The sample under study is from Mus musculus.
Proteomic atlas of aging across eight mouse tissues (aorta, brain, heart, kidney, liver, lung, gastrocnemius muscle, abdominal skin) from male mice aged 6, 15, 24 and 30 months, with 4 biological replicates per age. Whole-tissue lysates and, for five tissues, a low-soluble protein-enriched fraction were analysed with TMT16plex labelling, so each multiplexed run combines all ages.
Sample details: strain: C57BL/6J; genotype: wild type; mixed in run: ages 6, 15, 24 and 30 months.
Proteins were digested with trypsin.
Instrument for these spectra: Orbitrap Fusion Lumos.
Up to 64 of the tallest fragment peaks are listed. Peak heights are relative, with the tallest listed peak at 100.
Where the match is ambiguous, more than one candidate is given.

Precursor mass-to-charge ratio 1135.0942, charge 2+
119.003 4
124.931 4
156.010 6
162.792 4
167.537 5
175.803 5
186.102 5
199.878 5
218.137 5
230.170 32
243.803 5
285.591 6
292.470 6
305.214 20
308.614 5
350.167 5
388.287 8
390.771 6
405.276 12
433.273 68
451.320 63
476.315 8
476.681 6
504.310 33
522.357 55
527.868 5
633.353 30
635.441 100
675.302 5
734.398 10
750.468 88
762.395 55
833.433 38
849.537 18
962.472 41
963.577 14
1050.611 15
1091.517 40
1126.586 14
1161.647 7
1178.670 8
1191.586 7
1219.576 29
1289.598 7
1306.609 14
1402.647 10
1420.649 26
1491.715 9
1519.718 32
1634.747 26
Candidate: [+304.2071]-QAEEAEEQSNVN[+0.9840]LAK[+304.2071] (confidence 99%)
Chemical formula: C83[13C]14H159N21[15N]4O36
Mass error: +0.3 ppm
Bond coverage: 14 of 14
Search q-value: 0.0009
Marked peaks:
  305.214 cleaved tag
  405.276 a1
  433.273 b1
  451.320 y1
  476.315 a2
  504.310 b2
  522.357 y2
  633.353 b3
  635.441 y3
  734.398 a4
  750.468 y4
  762.395 b4
  833.433 b5
  849.537 y5
  962.472 b6
  963.577 y6
  1050.611 y7
  1091.517 b7
  1126.586 p-17(2+)
  1161.647 y8-17
  1178.670 y8
  1191.586 a8
  1219.576 b8
  1306.609 b9
  1402.647 b10-18
  1420.649 b10
  1491.715 a11
  1519.718 b11
  1634.747 b12